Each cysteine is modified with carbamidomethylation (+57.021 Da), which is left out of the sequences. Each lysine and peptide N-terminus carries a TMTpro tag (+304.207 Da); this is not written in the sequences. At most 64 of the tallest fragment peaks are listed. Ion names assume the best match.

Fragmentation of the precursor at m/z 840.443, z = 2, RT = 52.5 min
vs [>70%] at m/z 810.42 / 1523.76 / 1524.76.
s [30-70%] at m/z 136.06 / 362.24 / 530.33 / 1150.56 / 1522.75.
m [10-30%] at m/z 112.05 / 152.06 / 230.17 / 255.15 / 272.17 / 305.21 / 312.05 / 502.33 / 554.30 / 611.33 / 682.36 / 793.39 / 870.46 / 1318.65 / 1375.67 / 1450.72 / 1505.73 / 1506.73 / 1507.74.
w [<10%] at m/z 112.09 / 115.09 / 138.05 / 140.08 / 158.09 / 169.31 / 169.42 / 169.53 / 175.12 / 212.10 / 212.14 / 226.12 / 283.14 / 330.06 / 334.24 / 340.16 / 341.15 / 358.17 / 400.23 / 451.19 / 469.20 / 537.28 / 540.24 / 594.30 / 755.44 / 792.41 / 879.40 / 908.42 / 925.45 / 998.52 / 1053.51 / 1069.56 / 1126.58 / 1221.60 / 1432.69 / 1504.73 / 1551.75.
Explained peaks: 175.12 -> y1, 272.17 -> y2, 400.23 -> y4, 554.30 -> y6, 611.33 -> y7, 682.36 -> y8, 810.42 -> y9, 925.45 -> y10, 1053.51 -> y11, 1150.56 -> y12, 1221.60 -> y13, 1318.65 -> y14, 362.24 -> b1, 530.33 -> b3, 755.44 -> b5, 870.46 -> b6, 998.52 -> b7, 1069.56 -> b8, 1126.58 -> b9, 158.09 -> y1-NH3, 255.15 -> y2-NH3, 537.28 -> y6-NH3, 594.30 -> y7-NH3, 793.39 -> y9-NH3, 908.42 -> y10-NH3, 334.24 -> a1, 502.33 -> a3, 212.10 -> int(GPG), 226.12 -> int(PQ), 283.14 -> int(AGPG), 341.15 -> int(PQD), 469.20 -> int(PQDQ), 540.24 -> int(PQDQA), 112.09 -> imm. R-NH3, 305.21 -> cleaved tag
Sequences that fit: {"GPAPQDQAGPGGAPR": "99%"}
Modifications: only the fixed ones
Formula: C65[13C]7H115N21[15N]2O23
Theoretical neutral mass: 1678.8712 Da
Share of listed intensity explained: 48%
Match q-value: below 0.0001
Species: Homo sapiens
Neutral mass: 1678.871 Da

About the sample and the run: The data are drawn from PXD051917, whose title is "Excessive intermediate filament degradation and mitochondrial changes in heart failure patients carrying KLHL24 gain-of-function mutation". The sample was obtained from Homo sapiens. Peptides were produced with trypsin as the protease. Fragmentation by HCD; spectra measured on Orbitrap Exploris 480.